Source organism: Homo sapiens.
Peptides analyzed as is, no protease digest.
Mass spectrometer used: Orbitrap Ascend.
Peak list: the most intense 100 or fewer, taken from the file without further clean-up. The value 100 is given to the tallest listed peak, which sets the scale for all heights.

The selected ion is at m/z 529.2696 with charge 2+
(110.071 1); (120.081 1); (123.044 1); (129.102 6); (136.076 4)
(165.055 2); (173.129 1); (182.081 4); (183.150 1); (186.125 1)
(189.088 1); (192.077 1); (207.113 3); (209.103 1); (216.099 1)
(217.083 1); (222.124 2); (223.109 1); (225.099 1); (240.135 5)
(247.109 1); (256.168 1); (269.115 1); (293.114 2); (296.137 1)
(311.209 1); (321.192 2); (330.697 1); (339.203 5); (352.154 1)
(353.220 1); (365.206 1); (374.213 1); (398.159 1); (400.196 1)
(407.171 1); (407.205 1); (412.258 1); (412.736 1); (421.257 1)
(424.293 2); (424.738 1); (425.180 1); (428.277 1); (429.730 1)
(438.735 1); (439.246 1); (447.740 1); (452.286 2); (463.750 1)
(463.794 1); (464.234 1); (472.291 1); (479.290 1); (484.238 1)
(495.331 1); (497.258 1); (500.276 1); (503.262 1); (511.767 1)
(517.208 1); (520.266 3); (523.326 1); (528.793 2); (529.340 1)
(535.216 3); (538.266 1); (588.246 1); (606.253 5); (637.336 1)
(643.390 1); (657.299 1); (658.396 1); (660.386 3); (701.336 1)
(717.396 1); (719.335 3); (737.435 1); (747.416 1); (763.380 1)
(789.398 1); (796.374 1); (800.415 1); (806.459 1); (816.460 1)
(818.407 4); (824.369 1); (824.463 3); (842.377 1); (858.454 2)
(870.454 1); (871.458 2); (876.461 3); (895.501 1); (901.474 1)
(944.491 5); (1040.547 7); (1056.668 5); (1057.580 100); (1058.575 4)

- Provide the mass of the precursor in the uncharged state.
  Subtract 1.00728 from the m/z and multiply the result by 2: 1056.525 Da.

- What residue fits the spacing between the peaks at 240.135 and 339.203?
  Taking the difference yields 99.068, in agreement with valine (V), residue mass 99.068.

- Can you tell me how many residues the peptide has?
  9 residues.

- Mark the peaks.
  y5: 606.253
b3: 339.203
b2: 240.135
y1: 182.081
Y immonium: 136.076
y7: 818.407
y6: 719.335
b8: 876.461
precursor-H2O^2: 520.266
y4: 535.216
b6: 660.386
b4: 452.286
b3-H2O: 321.192
y2-H2O: 293.114
a4: 424.293
b8-H2O: 858.454
b2-H2O: 222.124
H immonium: 110.071
b8^2: 438.735
b8-H2O^2: 429.730
b7^2: 374.213
int(AHS): 296.137
y5-H2O: 588.246
b6^2: 330.697
b2-NH3: 223.109
int(AHSE): 425.180
b7: 747.416
y4-H2O: 517.208
y3: 398.159
a3: 311.209
b5: 523.326
int(VIAH): 421.257
a5: 495.331
b7-H2O^2: 365.206

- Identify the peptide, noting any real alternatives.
  (pyro)-QKVIAHSEY, probability 99%

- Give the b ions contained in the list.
  b2, b3, b4, b5, b6, b7 and b8.

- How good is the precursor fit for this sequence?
  Expected m/z 529.2693; deviation +0.6 ppm.

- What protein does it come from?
  5-formyltetrahydrofolate cyclo-ligase (MTHFS, P49914), residues 38 to 46.

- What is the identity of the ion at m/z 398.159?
  m/z 398.159 corresponds to y3, i.e. the last 3 residues (SEY), charge 1+.